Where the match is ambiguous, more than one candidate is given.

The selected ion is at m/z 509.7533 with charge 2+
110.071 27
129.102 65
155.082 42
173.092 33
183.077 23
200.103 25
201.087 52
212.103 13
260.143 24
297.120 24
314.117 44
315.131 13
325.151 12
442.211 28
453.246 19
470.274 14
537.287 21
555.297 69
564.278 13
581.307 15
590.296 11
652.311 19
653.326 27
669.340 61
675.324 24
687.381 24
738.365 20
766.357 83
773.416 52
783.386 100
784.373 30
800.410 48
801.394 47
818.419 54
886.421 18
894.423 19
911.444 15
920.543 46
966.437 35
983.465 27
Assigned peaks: 173.092 a2; 183.077 b2-H2O; 200.103 y2-H2O; 201.087 b2; 260.143 internal MK; 314.117 b3-H2O; 315.131 y3-NH3; 442.211 b4-H2O; 470.274 internal KLNN; 555.297 b5-H2O; 669.340 b6-H2O; 687.381 y6; 783.386 b7-H2O; 784.373 b7-NH3; 801.394 b7; 818.419 y7; 911.444 b8-H2O
Call: EAMKLNNQA
Confidence: very likely
Modifications: none; Elemental formula: C41H71N13O15S; Calculated mass: 1017.4913 Da; Explained intensity: 49%; Bond coverage: 3 of 8; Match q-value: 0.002; Observed mass: 1017.492 Da; Residues whose order the peaks leave open: E1-A2, K4-N7, Q8-A9

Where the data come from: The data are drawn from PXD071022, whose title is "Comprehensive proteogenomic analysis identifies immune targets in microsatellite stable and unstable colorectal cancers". The origin of the sample is Homo sapiens. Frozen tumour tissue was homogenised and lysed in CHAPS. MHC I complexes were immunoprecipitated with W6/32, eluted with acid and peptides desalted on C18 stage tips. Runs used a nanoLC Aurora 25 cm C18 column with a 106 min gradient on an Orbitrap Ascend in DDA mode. Experimental condition: material: primary tumor tissue (colon); clinical group: colorectal adenocarcinoma; extract: HLA class I peptides (W6/32 immunoprecipitation). These are peptides measured without any protease digest. Data were collected on Orbitrap Ascend.